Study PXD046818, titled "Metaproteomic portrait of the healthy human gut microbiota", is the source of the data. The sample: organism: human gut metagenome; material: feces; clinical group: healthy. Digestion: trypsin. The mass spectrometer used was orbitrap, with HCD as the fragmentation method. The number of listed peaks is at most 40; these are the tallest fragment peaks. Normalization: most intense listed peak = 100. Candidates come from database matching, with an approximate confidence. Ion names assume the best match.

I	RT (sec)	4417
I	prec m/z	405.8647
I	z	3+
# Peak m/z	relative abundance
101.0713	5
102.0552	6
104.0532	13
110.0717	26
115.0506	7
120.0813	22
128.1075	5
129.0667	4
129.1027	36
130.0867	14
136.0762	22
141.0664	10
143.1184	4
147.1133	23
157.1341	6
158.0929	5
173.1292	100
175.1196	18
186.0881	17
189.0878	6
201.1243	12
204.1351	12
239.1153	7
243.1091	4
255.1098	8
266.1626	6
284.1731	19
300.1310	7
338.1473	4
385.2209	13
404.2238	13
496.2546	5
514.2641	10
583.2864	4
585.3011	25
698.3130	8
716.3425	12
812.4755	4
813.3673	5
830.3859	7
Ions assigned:
147.1133 → y1 +K
284.1731 → y2 +H
385.2209 → y3 +T
514.2641 → y4 +E
585.3011 → y5 +A
716.3425 → y6 +M
830.3859 → y7 +N
201.1243 → b2 +SL
129.1027 → y1-H2O
130.0867 → y1-NH3
266.1626 → y2-H2O
496.2546 → y4-H2O
813.3673 → b9-H2O
173.1292 → a2
101.0713 → int. GA-CO
115.0506 → int. GG
129.0667 → int. GA
158.0929 → int. AN-CO
186.0881 → int. AN
239.1153 → int. TH
243.1091 → int. GAN
300.1310 → int. GGAN
102.0552 → imm E
104.0532 → imm M
110.0717 → imm H
Leading candidate: SLGGANMAETHK
Probability correct: 0.99
Modifications: none
Monoisotopic mass: 1214.5714 Da
Mass error: +0.7 ppm
Matched intensity: 73%
Bond coverage: 8 of 11
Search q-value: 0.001
Measured neutral mass: 1214.572 Da
Cleavage: one end was not made by the enzyme